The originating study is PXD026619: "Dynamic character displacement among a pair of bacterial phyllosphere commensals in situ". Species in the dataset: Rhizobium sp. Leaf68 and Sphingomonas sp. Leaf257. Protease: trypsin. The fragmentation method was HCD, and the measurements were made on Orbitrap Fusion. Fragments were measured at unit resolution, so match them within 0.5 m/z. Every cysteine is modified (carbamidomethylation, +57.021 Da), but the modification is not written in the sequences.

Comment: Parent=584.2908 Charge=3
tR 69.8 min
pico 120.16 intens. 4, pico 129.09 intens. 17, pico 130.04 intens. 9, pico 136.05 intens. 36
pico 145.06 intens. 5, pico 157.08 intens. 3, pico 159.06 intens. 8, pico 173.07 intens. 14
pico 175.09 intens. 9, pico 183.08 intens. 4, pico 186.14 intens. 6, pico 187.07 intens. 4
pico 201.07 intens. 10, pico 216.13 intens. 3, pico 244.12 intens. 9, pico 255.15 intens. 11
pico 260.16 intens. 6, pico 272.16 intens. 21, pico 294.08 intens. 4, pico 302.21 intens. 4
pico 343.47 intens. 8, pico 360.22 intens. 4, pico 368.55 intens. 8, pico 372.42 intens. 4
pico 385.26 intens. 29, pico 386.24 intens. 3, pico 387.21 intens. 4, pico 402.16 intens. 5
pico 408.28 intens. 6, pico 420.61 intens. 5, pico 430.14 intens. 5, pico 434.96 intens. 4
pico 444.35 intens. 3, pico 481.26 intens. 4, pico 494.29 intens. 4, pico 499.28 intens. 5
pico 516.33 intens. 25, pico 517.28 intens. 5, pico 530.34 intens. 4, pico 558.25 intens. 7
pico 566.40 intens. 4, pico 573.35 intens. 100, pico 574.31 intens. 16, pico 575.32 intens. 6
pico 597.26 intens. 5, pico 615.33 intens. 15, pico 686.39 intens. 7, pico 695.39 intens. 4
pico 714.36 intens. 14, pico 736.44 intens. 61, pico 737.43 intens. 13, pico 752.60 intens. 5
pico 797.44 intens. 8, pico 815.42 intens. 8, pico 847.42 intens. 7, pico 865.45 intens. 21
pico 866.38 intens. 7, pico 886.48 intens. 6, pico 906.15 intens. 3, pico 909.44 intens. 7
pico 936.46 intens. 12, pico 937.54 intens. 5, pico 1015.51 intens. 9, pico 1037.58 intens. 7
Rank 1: GKGEGWVTAEYGMLPR
Est. probability: 99%
Next best: none
PTMs: none
Precursor error: -0.2 ppm
Explained intensity: 70%
Precursor neutral mass: 1749.851 Da
Interpreted peaks: 573.35 is y5, 736.44 is y6, 136.05 is imm. Y, 385.26 is y3, 516.33 is y4, 865.45 is y7, 272.16 is y2, 574.31 is y5 13C, 615.33 is b6, 714.36 is b7, 737.43 is y6 13C, 936.46 is y8, 255.15 is y2-17, 175.09 is y1, 1015.51 is b10, 797.44 is b8-18, 815.42 is b8, 159.06 is imm. W, 686.39 is a7, 866.38 is y7 13C, 1037.58 is y9, 886.48 is b9, 186.14 is b2, 408.28 is b8(2+), 937.54 is y8 13C, 517.28 is y4 13C, 597.26 is b6-18, 157.08 is y1-18, 386.24 is y3 13C